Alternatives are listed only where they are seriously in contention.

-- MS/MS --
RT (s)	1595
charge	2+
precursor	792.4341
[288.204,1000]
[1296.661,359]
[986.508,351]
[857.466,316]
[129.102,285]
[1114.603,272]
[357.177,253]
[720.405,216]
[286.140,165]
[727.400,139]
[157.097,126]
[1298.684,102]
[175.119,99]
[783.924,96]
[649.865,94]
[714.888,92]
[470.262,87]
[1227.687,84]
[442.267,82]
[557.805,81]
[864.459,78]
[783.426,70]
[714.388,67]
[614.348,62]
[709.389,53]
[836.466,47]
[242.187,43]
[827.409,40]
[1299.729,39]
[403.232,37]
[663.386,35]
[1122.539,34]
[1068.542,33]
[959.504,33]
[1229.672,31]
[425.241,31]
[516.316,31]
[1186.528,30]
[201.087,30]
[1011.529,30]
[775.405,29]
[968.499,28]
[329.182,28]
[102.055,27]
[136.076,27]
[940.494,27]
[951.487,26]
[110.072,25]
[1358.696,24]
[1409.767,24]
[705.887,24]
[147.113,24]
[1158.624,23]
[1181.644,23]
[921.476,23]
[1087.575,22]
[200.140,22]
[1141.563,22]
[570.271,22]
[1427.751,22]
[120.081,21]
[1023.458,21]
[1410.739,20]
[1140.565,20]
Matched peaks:
- y1, 175.12
- y2, 288.20
- y3, 403.23
- y4, 516.32
- y5, 663.39
- y6, 720.41
- y7, 857.47
- y8, 986.51
- y9, 1114.60
- y9^2, 557.81
- y10, 1227.69
- y10^2, 614.35
- y11^2, 649.87
- y12^2, 714.39
- b2, 157.10
- b3, 286.14
- b4, 357.18
- b5, 470.26
- b7, 727.40
- b8, 864.46
- b9, 921.48
- b10, 1068.54
- b11, 1181.64
- b12, 1296.66
- y8-H2O, 968.50
- y12-NH3, 1410.74
- b7-H2O, 709.39
- a2, 129.10
- a4, 329.18
- a5, 442.27
- a8, 836.47
- precursor-H2O^2, 783.43
- precursor-NH3^2, 783.92
- internal EA, 201.09
- internal LK, 242.19
- imm(E), 102.06
- imm(H), 110.07
- imm(F), 120.08
- y12^2+i, 714.89
Sequence: GVEALKEHGFLDIR, very high
Matched intensity: 87% | Backbone bonds with an ion: 12 of 13 | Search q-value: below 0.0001 | Source protein: SAM (And some other nucleotide) binding motif (MMP1375, Q6LXH6)

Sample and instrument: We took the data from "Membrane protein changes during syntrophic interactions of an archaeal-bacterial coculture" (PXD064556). Species listed for the study: Nitratidesulfovibrio vulgaris str. Hildenborough and Methanococcus maripaludis S2. Sample conditions: treatment: monoculture; material: whole cells; medium: CCMA medium, anaerobic, 37 °C; time: stationary phase. For digestion, trypsin was used. Fragment spectra were generated by HCD and measured on Orbitrap Exploris 480.